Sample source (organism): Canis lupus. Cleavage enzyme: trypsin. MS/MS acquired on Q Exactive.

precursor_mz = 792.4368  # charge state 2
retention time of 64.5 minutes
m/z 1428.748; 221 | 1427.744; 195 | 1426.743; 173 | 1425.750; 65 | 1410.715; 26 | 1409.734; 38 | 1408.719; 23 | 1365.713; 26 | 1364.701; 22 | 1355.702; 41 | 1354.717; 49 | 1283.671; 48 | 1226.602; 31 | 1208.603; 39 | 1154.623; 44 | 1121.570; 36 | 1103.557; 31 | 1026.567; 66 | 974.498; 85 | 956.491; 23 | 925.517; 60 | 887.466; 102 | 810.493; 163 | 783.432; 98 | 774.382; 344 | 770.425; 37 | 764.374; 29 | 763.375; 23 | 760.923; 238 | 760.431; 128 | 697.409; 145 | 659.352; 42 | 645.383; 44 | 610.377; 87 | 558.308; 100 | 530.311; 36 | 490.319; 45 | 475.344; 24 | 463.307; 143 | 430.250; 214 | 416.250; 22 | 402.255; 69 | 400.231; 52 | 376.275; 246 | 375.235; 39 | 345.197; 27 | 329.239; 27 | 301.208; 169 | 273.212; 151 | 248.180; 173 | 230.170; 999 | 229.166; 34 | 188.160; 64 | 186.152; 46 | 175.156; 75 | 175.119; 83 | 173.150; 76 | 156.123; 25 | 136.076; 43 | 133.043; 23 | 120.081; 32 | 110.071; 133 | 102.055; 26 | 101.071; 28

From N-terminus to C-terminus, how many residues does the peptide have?
Peptide length = 10 residues.

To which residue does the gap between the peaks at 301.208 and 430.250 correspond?
The residue matching the gap of 129.042 is glutamate (E), residue mass 129.043.

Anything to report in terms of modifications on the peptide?
Yes, a TMT 6/10/11-plex tag on the N-terminus and a TMT 6/10/11-plex tag on K10.

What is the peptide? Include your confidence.
(+229.16)-AEQTDLSFSK(+229.16)
Probability correct: 99%

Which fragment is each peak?
101.071 Imm-Q | 102.055 Imm-E | 120.081 Imm-F | 230.170 whole tag | 273.212 a(1) | 301.208 b(1) | 376.275 y(1) | 402.255 a(2) | 430.250 b(2) | 463.307 y(2) | 530.311 a(3) | 558.308 b(3) | 610.377 y(3) | 659.352 b(4) | 697.409 y(4) | 774.382 b(5) | 783.432 parent-H2O 2+ | 810.493 y(5) | 887.466 b(6) | 925.517 y(6) | 956.491 b(7)-H2O | 974.498 b(7) | 1026.567 y(7) | 1103.557 b(8)-H2O | 1121.570 b(8) | 1154.623 y(8) | 1208.603 b(9) | 1283.671 y(9)